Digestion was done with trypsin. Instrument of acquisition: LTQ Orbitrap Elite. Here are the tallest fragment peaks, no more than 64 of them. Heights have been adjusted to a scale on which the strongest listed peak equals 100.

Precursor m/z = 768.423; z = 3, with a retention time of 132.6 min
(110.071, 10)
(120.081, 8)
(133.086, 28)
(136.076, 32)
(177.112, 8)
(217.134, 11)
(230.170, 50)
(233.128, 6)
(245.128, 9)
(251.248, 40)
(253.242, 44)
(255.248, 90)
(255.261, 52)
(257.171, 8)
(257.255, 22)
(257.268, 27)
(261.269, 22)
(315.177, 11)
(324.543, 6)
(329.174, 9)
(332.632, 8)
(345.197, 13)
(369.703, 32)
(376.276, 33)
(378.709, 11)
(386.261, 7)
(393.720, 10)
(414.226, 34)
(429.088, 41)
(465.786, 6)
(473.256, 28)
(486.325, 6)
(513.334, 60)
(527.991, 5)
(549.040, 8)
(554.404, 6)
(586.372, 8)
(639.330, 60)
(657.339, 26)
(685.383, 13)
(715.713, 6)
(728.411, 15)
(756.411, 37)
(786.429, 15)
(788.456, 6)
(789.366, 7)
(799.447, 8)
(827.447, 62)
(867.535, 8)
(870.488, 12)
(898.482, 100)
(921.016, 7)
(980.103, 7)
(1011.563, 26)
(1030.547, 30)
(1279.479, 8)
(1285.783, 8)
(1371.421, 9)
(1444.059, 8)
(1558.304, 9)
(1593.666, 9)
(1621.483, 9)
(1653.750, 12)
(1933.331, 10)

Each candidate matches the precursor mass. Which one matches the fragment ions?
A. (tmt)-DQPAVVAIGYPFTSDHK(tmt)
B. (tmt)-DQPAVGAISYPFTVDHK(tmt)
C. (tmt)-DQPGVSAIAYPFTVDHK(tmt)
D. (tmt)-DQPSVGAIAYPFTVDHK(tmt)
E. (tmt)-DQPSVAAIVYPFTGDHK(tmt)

E
Totals of matched b and y ions: 5 for A, 5 for B, 5 for C, 7 for D and 14 for E.

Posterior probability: 0.99
Peak identities: b7 898.482 | b6 827.447 | y2 513.334 | b4-H2O 639.330 | intact tag 230.170 | b5 756.411 | y1 376.276 | Y immonium 136.076 | y7 1030.547 | b2 473.256 | b8 1011.563 | b4 657.339 | a5 728.411 | y5 786.429 | b1 345.197 | y4 685.383 | a7 870.488 | int PF-CO 217.134 | H immonium 110.071 | y5++ 393.720 | int PF 245.128 | a6 799.447 | y2++ 257.171 | F immonium 120.081